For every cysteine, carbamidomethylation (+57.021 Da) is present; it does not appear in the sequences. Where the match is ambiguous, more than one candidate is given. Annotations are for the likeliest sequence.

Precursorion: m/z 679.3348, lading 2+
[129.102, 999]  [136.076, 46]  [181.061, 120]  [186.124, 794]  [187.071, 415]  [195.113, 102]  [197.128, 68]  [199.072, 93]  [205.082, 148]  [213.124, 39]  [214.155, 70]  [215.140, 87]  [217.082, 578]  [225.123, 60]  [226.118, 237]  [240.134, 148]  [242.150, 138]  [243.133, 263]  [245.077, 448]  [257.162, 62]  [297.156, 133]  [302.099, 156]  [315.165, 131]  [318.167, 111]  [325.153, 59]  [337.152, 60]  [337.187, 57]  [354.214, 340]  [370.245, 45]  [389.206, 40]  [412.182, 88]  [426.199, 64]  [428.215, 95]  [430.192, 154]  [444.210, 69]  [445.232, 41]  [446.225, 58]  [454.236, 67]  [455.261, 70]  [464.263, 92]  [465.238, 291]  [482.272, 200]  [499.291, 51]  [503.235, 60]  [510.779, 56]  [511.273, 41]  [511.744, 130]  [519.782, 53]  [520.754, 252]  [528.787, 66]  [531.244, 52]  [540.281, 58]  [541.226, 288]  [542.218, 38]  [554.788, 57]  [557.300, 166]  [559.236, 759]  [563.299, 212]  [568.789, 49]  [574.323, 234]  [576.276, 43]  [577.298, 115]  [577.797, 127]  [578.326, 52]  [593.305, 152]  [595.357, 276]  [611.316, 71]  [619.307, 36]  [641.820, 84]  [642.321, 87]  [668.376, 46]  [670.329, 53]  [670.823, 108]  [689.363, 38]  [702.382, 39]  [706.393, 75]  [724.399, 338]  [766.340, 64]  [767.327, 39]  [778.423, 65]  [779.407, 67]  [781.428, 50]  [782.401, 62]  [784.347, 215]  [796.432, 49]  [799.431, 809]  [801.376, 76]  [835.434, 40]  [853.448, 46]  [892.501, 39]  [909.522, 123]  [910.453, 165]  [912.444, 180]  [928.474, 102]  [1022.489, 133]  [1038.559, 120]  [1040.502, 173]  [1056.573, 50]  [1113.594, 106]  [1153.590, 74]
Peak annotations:
y2: 205.082
y3: 318.167
y4: 446.225
y5: 574.323
y6: 702.382
y7: 799.431
y8: 928.474
y9: 1056.573
y9²⁺: 528.787
y10: 1113.594
y10²⁺: 557.300
b2: 245.077
b3: 302.099
b4: 430.192
b5: 559.236
b7: 784.347
b8: 912.444
b9: 1040.502
b9²⁺: 520.754
b10: 1153.590
b10²⁺: 577.298
b11²⁺: 641.820
y2-H2O: 187.071
y4-H2O: 428.215
y7-H2O: 781.428
y7-NH3: 782.401
y9-H2O: 1038.559
y9-H2O²⁺: 519.782
b4-H2O: 412.182
b5-H2O: 541.226
b7-H2O: 766.340
b7-NH3: 767.327
b9-H2O: 1022.489
b9-H2O²⁺: 511.744
b10-NH3²⁺: 568.789
a2: 217.082
a5: 531.244
parent-H2O²⁺: 670.329
parent-NH3²⁺: 670.823
internal GK: 186.124
internal QL-CO: 214.155
internal LE-CO: 215.140
internal LE-H2O: 225.123
internal PQ: 226.118
internal QL: 242.150
internal LE: 243.133
internal QK: 257.162
internal EGK-H2O: 297.156
internal EGK: 315.165
internal PQK: 354.214
internal KQL: 370.245
internal EGKE: 444.210
internal PQKQ: 482.272
internal KQLE: 499.291
internal PQKQL: 595.357
internal PQKQLE: 724.399
b10²⁺ iso1: 577.797
b11²⁺ iso1: 642.321
Peptide matches:
#1 DEGKEPQKQLEG [0.99]
Modifications: none | Formula: C56H92N16O23 | Theoretical neutral mass: 1356.6521 Da | Mass error: +2.2 ppm | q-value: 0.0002 | Neutral mass: 1356.655 Da | Order taken from the database: D1-E2

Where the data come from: Proteolytic enzyme: Asp-N. Precursors were fragmented using HCD; instrument: Orbitrap Exploris 480.